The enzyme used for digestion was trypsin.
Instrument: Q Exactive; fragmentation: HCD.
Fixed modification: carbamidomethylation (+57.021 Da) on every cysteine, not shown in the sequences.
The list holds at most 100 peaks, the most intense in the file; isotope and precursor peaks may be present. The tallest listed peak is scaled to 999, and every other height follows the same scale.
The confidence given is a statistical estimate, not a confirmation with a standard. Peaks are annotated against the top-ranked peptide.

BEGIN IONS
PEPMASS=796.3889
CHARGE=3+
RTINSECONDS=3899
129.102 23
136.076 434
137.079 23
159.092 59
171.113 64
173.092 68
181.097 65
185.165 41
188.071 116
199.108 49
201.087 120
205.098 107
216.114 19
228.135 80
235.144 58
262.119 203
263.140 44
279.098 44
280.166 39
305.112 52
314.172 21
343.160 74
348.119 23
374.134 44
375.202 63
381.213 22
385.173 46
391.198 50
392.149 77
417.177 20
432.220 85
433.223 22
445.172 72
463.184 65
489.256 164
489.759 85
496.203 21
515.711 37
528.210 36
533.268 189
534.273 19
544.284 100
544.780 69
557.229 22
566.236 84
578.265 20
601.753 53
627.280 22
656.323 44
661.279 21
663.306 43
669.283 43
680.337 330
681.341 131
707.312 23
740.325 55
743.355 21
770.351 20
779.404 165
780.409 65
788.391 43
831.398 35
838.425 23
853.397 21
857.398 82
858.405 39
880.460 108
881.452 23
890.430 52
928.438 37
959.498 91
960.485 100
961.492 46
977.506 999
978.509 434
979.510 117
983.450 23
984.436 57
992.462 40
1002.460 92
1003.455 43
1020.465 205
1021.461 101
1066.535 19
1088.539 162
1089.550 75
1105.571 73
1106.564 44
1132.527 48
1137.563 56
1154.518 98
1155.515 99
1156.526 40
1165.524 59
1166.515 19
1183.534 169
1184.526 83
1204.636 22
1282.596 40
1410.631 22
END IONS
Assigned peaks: y3 375.202 | y4 432.220 | y5 533.268 | y6 680.337 | y7 779.404 | y8 880.460 | y9 977.506 | y9²⁺ 489.256 | y10 1105.571 | y11 1204.636 | b2 201.087 | b3 314.172 | b7 656.323 | b8 743.355 | b10 857.398 | b11 1020.465 | b12 1183.534 | b13 1282.596 | y1-H2O 129.102 | y6-NH3 663.306 | y9-H2O 959.498 | y9-NH3 960.485 | y10-NH3 1088.539 | y10-H2O²⁺ 544.284 | b11-H2O 1002.460 | b12-H2O 1165.524 | a2 173.092 | int. LG 171.113 | int. PT-H2O 181.097 | int. PT 199.108 | int. VQ 228.135 | int. YV-CO 235.144 | int. YV 263.140 | int. LGGD 343.160 | int. YVQ 391.198 | Imm-Y 136.076 | Imm-Y iso1 137.079 | y4 iso1 433.223 | y9²⁺ iso1 489.759 | y5 iso1 534.273 | y10-H2O²⁺ iso1 544.780 | y6 iso1 681.341 | y7 iso1 780.409 | b10 iso1 858.405 | y9-NH3 iso1 961.492 | y9 iso1 978.509 | y9 iso2 979.510 | b11-H2O iso1 1003.455 | b11 iso1 1021.461 | y10-NH3 iso1 1089.550 | y10 iso1 1106.564
Top candidate: AELGGDLSGGYYVQPTVFTGNNK - 99%
Mods: none | Elemental formula: C106H159N27O36 | Explained intensity: 71% | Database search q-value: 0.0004 | Neutral mass: 2386.145 Da | Order not fixed by the main ion series: A1-E2, G4-L7, N21-K23